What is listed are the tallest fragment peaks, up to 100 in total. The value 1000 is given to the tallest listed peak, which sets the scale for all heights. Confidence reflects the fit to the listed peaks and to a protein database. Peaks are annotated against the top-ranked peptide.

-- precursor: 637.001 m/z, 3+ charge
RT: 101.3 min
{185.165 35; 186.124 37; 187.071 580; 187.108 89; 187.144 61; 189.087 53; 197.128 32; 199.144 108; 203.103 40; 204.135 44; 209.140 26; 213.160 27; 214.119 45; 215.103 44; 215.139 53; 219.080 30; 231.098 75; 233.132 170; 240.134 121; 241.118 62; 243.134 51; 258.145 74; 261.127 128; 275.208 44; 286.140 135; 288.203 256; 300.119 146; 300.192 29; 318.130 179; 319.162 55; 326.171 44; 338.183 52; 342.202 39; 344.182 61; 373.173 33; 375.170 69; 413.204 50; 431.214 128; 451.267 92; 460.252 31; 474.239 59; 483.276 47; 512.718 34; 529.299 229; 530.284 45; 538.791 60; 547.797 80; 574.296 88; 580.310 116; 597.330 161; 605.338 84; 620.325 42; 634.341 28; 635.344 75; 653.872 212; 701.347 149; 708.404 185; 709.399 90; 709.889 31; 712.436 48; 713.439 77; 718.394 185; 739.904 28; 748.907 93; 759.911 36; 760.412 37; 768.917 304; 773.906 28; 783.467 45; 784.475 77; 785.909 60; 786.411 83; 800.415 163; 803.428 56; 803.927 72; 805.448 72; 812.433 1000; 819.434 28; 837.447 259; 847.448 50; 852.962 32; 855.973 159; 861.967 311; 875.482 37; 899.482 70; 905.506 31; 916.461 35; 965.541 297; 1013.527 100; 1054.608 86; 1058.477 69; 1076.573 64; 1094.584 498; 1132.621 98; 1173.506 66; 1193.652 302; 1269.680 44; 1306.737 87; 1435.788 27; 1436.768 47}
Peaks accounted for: y2 +YR (338.183), y3 +I (451.267), y4 +E (580.310), y5 +K (708.404), y6 +E (837.447), y7 +K (965.541), y7++ (483.276), y8 +E (1094.584), y8++ (547.797), y9 +V (1193.652), y9++ (597.330), y10 +L (1306.737), y10++ (653.872), y11 +E (1435.788), y11++ (718.394), y12++ +T (768.917), y13++ +S (812.433), y14++ +V (861.967), b2 +DA (187.071), b3 +V (286.140), b4 +S (373.173), b14++ (786.411), y6-H2O (819.434), y8-H2O (1076.573), y8-H2O++ (538.791), y12-H2O++ (759.911), y12-NH3++ (760.412), y13-H2O++ (803.428), y13-NH3++ (803.927), y14-H2O++ (852.962), a3 (258.145), internal LV-CO (185.165), internal VS (187.108), internal ST (189.087), internal TE-CO (203.103), internal LV (213.160), internal EL-CO (215.139), internal TE (231.098), internal EL (243.134), internal STE-H2O (300.119), internal STE (318.130), internal TEL-H2O (326.171), internal ELV (342.202), internal TEL (344.182), internal STEL (431.214)
Top candidate: DAVSTELVEKEKEIYR (99%)
PTMs: none; Chemical formula: C83H137N21O30; Explained intensity: 62%; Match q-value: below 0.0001; From protein: Elongation factor Ts (tsf, Q8KBK7); Neutral mass: 1907.981 Da; Stretches of unproven order: D1-A2, Y15-R16
Probable co-eluting peptide: M[Oxidation]LNVVGDPIDGK (2+, m/z 637.33): y2 (204.135), b2 (261.127), y3 (319.162), b3 (375.170), b4 (474.239), y5 (529.299), y7 (701.347), y8 (800.415), y9 (899.482), y10 (1013.527)

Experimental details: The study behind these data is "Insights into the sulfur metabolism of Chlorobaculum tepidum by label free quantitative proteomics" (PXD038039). This one is from Chlorobaculum tepidum TLS. Conditions of this sample: material: whole cell lysate; time: 20 hours post incubation. enzyme=trypsin. How were the ions fragmented? By HCD.